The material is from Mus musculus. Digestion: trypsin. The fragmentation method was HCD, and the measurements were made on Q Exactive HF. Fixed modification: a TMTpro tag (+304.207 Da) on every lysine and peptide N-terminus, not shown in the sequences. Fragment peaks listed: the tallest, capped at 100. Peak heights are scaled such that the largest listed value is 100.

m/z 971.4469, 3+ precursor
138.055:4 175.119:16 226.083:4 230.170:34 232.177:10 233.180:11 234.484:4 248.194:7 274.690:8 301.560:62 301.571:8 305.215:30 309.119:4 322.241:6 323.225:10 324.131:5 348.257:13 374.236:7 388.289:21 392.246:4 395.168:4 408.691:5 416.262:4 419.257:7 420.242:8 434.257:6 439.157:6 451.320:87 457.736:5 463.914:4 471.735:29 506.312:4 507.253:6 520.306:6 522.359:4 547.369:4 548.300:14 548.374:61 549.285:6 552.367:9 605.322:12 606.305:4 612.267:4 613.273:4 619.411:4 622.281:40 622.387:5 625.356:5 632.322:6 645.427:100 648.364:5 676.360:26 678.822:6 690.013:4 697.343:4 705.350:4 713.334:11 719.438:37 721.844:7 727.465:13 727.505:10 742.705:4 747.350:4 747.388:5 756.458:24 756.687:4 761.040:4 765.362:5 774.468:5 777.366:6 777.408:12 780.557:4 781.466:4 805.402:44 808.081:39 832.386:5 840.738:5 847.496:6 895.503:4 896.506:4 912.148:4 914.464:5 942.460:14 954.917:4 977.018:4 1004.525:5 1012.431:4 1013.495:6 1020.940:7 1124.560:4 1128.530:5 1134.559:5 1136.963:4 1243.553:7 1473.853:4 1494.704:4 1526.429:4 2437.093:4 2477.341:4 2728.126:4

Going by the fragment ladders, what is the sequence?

Precursor (3+) at m/z 971.4469: neutral mass 2911.319 Da.

y series, reading in from the C-terminus, initial value water plus a proton (19.018):
y1 451.320: +432.302 = K(+304.21)
y2 548.374: +97.054 = P
y3 645.427: +97.053 = P
y4 774.468: +129.041 = E
y6 1004.525: +230.057 = tentatively D + D
End of the y ladder to MH+: 1907.80 = a gap, not read here

b ladder from the N-terminus, baseline proton = 1.007:
b1 419.257: +418.250 = N with the terminal +304.21
b2 548.300: +129.043 = E
b3 605.322: +57.022 = G
b4 676.360: +71.038 = A
b5 805.402: +129.042 = E
b6 942.460: +137.058 = H
b7 1013.495: +71.035 = A
b8 1128.530: +115.035 = D
b9 1243.553: +115.023 = D

Between the cleavages of b 1243.553 and y 1004.525, by the precursor mass: 665.26 = a gap, not read here

These steps get as far as NEGAEHADD{665.26}{230.057}EPPK, leaving the gaps open.

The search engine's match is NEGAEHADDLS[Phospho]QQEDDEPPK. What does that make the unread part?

- LS[Phospho]QQE: calculated 665.242, observed 665.26
- DD: calculated 230.054, observed 230.057
Total: 2911.301 Da calculated, 2911.319 Da from the precursor.

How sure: near certain
Peak labels: y2++ = 274.690; intact tag = 305.215; internal-HAD = 324.131; internal-GAEH = 395.168; b1 = 419.257; internal-HADD = 439.157; y1 = 451.320; b6++ = 471.735; b7++ = 507.253; a2 = 520.306; b2 = 548.300; y2 = 548.374; b3 = 605.322; b9-H2O++ = 613.273; b9++ = 622.281; y3 = 645.427; a4 = 648.364; b4 = 676.360; b10++ = 678.822; b11-H3PO4++ = 713.334; y4-H2O = 756.458; y4 = 774.468; b12-H3PO4++ = 777.366; a5 = 777.408; b5 = 805.402; a6 = 914.464; b6 = 942.460; y6 = 1004.525; b7 = 1013.495; b16-H3PO4++ = 1020.940; b8 = 1128.530; b9 = 1243.553